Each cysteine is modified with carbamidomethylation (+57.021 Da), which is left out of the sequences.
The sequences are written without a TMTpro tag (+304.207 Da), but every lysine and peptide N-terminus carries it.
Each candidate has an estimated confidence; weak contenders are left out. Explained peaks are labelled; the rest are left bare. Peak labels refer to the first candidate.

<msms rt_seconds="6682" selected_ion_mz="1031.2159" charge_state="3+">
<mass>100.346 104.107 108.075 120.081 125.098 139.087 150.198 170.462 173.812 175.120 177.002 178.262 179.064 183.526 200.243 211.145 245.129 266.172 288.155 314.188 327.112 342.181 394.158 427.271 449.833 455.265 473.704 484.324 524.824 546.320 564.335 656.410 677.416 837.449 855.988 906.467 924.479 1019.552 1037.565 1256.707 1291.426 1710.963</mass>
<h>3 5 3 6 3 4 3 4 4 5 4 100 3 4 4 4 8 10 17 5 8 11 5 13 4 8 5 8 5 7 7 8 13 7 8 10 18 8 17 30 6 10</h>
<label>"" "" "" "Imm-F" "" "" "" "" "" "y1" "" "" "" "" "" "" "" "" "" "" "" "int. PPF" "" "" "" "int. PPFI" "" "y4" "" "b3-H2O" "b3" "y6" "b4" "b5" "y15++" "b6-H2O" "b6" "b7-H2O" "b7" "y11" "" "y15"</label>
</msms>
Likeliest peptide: SATLCSLPSCPPFIPLNFEATPIVR, probability 0.90
Modified residues: only the fixed ones
Mass error: +1.7 ppm
Intensity explained: 44%
Bonds covered: 10 of 24
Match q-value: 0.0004
Source protein: Elongation factor-like GTPase 1 (Efl1, Q8C0D5)
Species: Mus musculus
Neutral mass: 3090.626 Da
Order taken from the database: S1-T3, P8-C10, P11-I14, P15-E19, A20-T21, P22-V24

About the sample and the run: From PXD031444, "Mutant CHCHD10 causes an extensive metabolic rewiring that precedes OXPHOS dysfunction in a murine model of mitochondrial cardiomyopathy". The origin of the sample is Mus musculus. Sample conditions: material: heart. The protein sample was treated with trypsin for digestion. The measurements used Orbitrap Fusion Lumos as the mass spectrometer and HCD for fragmentation.